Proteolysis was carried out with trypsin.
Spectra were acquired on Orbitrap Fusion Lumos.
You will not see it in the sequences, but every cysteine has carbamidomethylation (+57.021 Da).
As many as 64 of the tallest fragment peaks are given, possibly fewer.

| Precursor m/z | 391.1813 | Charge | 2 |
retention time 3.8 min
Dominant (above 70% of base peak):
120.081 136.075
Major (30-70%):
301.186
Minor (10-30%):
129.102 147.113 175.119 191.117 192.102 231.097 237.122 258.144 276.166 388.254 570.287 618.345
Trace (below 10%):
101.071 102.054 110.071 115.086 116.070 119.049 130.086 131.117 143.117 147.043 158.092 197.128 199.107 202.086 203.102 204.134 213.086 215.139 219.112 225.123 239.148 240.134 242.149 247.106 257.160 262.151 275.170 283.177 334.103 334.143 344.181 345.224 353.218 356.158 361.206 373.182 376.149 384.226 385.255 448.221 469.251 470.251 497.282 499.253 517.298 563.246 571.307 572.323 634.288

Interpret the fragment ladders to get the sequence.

At charge 2+, a precursor m/z of 391.1813 gives a neutral mass of 780.348 Da.

y series read C-terminus first; origin at water plus a proton (19.018):
y1 147.113: +128.095 = K
y2 204.134: +57.021 = G
y3 301.186: +97.052 = P
y4 448.221: +147.035 = M(+15.99)
y5 563.246: +115.025 = D
y6 634.288: +71.042 = A
From the last y ion to the intact peptide (MH+): 147.07 = F

b series, read from the N-terminus, beginning at a proton (1.007):
b2 219.112: +218.105 = possibly A + F
b3 334.143: +115.031 = D

The matched peptide reads FADM[Oxidation]PGK and has a calculated mass of 780.348 Da.

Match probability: 99%
Assigned peaks: 120.081 [Imm-F]; 129.102 [y1-H2O]; 130.086 [y1-NH3]; 147.113 [y1]; 191.117 [a2]; 204.134 [y2]; 219.112 [b2]; 283.177 [y3-H2O]; 301.186 [y3]; 334.103 [internal ADM[Oxidation]]; 334.143 [b3]; 384.226 [y4-CH4SO]; 448.221 [y4]; 499.253 [y5-CH4SO]; 563.246 [y5]; 570.287 [y6-CH4SO]; 634.288 [y6]